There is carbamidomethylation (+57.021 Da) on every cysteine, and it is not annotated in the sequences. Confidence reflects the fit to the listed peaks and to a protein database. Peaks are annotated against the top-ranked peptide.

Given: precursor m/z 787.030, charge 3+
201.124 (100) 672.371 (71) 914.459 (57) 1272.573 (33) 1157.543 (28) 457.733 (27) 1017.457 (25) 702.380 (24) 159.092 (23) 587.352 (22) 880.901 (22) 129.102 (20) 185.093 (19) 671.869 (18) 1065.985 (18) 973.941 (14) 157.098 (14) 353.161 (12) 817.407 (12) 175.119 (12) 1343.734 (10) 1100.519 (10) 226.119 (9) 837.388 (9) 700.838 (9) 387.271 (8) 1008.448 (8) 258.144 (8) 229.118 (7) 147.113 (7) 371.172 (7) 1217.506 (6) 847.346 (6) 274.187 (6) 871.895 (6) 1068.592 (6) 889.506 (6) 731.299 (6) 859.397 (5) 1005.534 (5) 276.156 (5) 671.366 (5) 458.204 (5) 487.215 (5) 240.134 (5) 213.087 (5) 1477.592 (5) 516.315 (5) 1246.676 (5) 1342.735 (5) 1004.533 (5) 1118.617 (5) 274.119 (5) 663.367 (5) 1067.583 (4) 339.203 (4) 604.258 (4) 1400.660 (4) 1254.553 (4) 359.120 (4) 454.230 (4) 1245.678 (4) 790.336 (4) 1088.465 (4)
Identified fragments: a2 201.124 | y8 914.459 | y12 1272.573 | y11 1157.543 | y8++ 457.733 | y19++ 1017.457 | y6 702.380 | immonium W 159.092 | y5 587.352 | y17++ 880.901 | int PS 185.093 | y20++ 1065.985 | y18++ 973.941 | int PS-CO 157.098 | int PSW-H2O 353.161 | y7 817.407 | y1 175.119 | y10 1100.519 | y16++ 837.388 | y13++ 700.838 | y3 387.271 | y19-H2O++ 1008.448 | int EK 258.144 | b2 229.118 | int PSW 371.172 | y2 274.187 | y17-H2O++ 871.895 | int PSWS 458.204 | int EK-H2O 240.134 | int PD 213.087 | y4 516.315 | int SW 274.119 | y13 1400.660 | y12-H2O 1254.553 | int N(deam)GGE 359.120
Best match: DIPSWSSGEKN(deam)GGEPDDAELVR, confident, 99%
Calculated mass: 2358.0612 Da | Source protein: A-kinase anchor protein 7 isoforms alpha and beta (AKAP7, O43687) | Position in protein: 33-54 | Protein's organism: Homo sapiens | Precursor neutral mass: 2358.068 Da | Order not fixed by the main ion series: D1-I2, S7-E9, G13-E14

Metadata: The material is from Homo sapiens. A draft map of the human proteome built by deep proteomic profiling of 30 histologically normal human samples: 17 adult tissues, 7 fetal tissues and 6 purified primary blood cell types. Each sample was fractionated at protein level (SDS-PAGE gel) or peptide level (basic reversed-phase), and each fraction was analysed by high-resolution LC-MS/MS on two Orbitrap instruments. The sample: clinical group: histologically normal; time: adult; material: pancreas; extract: basic reversed-phase peptide fractionation; method: basic reversed-phase fractionation, LTQ Orbitrap Elite; fraction: 21. The sample was digested using trypsin. The experiment used HCD for fragmentation.